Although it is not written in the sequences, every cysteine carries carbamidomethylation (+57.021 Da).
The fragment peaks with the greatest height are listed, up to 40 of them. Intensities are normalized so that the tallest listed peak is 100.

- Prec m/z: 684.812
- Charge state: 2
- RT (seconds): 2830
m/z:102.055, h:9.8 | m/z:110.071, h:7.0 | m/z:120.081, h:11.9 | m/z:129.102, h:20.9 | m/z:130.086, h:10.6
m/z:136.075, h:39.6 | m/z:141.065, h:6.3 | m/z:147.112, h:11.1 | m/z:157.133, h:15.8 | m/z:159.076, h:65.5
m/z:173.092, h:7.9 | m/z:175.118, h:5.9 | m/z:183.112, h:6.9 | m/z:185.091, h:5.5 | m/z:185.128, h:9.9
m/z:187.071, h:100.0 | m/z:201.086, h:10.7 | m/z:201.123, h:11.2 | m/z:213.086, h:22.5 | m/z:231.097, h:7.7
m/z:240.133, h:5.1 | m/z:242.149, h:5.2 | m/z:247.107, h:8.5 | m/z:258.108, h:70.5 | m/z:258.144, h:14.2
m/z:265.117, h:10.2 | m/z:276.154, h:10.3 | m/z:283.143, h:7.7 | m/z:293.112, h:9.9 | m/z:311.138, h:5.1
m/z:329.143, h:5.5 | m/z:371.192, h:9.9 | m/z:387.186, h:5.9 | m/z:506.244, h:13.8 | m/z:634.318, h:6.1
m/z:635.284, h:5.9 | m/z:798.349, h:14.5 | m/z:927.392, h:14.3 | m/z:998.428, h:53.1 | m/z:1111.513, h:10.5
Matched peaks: 147.11 [y1+ +K], 276.15 [y2+ +E], 506.24 [y4+ +TE], 635.28 [y5+ +E], 798.35 [y6+ +Y], 927.39 [y7+ +E], 998.43 [y8+ +A], 1111.51 [y9+ +I], 187.07 [b2+ +DA], 258.11 [b3+ +A], 371.19 [b4+ +I], 129.10 [y1-H2O+], 130.09 [y1-NH3+], 258.14 [y2-H2O+], 387.19 [y3-H2O+], 159.08 [a2+], 157.13 [AI-CO internal], 173.09 [AE-CO internal], 185.13 [AI internal], 201.09 [AE internal], 213.09 [ET-H2O internal], 231.10 [ET internal], 265.12 [EY-CO internal], 293.11 [EY internal], 102.06 [immonium E], 136.08 [immonium Y]
Ranked matches:
- DAAIAEYETEEK, 0.99
Formula: C58H89N13O25 | Bonds covered: 9 of 11

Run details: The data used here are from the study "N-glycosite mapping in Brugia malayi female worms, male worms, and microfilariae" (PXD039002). The material is from Brugia malayi. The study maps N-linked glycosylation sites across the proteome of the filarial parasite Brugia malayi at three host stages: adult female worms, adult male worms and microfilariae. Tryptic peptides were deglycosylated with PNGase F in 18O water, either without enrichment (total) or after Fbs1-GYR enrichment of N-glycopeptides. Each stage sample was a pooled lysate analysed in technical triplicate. The sample: material: microfilariae; time: microfilariae; treatment: PNGase F deglycosylation in 18O water; extract: total tryptic peptides (no enrichment). Protease used: trypsin. These are HCD spectra acquired on Q Exactive.